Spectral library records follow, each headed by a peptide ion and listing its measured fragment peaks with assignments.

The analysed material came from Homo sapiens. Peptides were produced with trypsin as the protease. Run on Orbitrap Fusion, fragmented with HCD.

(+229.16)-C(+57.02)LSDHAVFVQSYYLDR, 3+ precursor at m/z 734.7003
120.081 23 immonium F
136.076 17 immonium Y
175.119 42 y1
219.149 6
226.265 11
230.170 52 intact tag
248.180 18
376.275 25
390.199 6 b1
398.702 8
407.707 65
412.699 9 b5-H2O++
421.704 100 b5++
443.227 11
457.223 53 b6++
492.760 6
503.288 5 b2
505.318 35
506.756 12 b7++
523.230 9
566.292 7 y4
590.312 6 b3
606.308 8
607.342 6
620.347 18
704.348 5
705.342 97 b4
707.369 6
719.393 7
729.364 5 y5
815.454 5
816.389 15 y6
842.411 8 b5
913.452 5 b6
927.426 7 y7-NH3
944.445 18 y7
1043.512 16 y8
1190.586 29 y9
1289.656 12 y10
1360.680 6 y11
Probability correct: 99%

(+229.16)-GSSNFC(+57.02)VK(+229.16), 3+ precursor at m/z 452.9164
120.080 100 immonium F
133.042 28 immonium C(cam)
165.102 6
175.119 4
215.083 2
217.096 7
217.134 3
226.271 12
230.170 19 intact tag
232.110 8
245.091 3
248.180 6
255.145 5
287.191 6 b1
304.130 3
346.229 3 a2
374.222 15 b2
375.275 3
376.275 76 y1
409.244 5
433.261 5 a3
443.242 8 b3-H2O
461.254 26 b3
475.343 54 y2
517.317 2
518.321 4
519.325 4
530.276 3
547.301 19 a4
557.287 5 b4-H2O
574.292 3
575.296 69 b4
632.405 4
635.371 20 y3
694.366 13 a5
722.366 13 b5
745.439 4
746.442 6
791.388 4
882.408 2
Probability correct: 99%